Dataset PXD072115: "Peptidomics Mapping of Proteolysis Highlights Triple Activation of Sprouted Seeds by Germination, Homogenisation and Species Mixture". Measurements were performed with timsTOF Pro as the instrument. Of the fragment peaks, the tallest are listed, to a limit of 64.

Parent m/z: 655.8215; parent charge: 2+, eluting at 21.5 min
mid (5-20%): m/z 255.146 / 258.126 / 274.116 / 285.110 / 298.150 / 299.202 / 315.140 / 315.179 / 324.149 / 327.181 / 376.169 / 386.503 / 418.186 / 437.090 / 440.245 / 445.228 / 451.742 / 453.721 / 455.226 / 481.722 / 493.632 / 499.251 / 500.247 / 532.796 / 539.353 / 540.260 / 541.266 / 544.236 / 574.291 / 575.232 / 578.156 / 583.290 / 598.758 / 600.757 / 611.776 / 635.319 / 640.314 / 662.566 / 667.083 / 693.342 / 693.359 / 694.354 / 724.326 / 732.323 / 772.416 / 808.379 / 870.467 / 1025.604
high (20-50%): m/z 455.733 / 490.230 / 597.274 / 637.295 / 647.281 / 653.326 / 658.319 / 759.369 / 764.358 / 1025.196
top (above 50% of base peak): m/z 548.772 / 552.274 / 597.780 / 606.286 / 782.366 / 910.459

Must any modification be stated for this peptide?
No, none.

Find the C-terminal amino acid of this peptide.
V (valine).

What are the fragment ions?
y_2 255.146
internal WK 315.179
y_4 455.226
y_8²⁺ 455.733
y_9-NH3²⁺ 540.260
y_9²⁺ 548.772
y_5 552.274
b_10²⁺ 597.274
y_10-NH3²⁺ 597.780
y_10²⁺ 606.286
y_6-H2O 635.319
b_5-H2O 640.314
y_6 653.326
b_5 658.319
b_6 759.369
y_7-H2O 764.358
y_7 782.366
y_8 910.459

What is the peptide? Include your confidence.
VDWKETPEAHV
Confidence: firm

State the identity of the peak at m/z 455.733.
The ion observed at m/z 455.733 is y_8²⁺. It represents the last 8 residues (KETPEAHV), charge 2+.

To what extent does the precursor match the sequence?
Error -1.4 ppm vs. calculated m/z 655.8224.

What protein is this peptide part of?
18.1 kDa class I heat shock protein (HSP18.1, P19243, Pisum sativum), residues 53 to 63 (not unique: other genes encoding it, 19).

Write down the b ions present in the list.
b5, b6 and b10.